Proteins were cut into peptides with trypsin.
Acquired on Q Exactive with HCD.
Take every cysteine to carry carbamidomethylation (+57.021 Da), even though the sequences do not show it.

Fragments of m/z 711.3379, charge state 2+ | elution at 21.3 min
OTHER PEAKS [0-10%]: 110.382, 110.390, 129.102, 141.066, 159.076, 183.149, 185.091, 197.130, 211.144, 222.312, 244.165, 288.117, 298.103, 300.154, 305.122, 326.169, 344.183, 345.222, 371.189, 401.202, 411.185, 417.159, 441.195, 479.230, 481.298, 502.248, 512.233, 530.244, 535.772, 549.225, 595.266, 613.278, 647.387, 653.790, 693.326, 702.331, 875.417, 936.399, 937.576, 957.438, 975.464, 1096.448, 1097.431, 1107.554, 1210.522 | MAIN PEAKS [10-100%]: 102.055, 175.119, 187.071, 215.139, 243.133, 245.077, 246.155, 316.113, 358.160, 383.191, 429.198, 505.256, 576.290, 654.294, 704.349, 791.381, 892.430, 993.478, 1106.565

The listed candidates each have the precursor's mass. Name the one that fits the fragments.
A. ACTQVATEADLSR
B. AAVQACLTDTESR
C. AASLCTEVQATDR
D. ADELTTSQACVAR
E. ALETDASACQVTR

Chosen: D (ADELTTSQACVAR). The counts of b and y ions that match are 2 for A, 1 for B, 1 for C, 14 for D and 3 for E.

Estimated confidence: firm
Peaks accounted for: 993.48 -> y9, 892.43 -> y8, 316.11 -> b3, 187.07 -> b2, 791.38 -> y7, 576.29 -> y5, 704.35 -> y6, 505.26 -> y4, 429.20 -> b4, 1106.57 -> y10, 246.16 -> y2, 243.13 -> int(EL), 175.12 -> y1, 215.14 -> int(LT), 245.08 -> int(DE), 102.06 -> immonium E, 358.16 -> int(DEL), 702.33 -> precursor-H2O^2+, 159.08 -> a2, 288.12 -> a3, 530.24 -> b5, 401.20 -> a4, 326.17 -> int(ELT-H2O), 512.23 -> b5-H2O, 197.13 -> int(LT-H2O), 345.22 -> y3, 975.46 -> y9-H2O, 298.10 -> b3-H2O, 502.25 -> a5, 613.28 -> b6-H2O, 344.18 -> int(ELT), 411.19 -> b4-H2O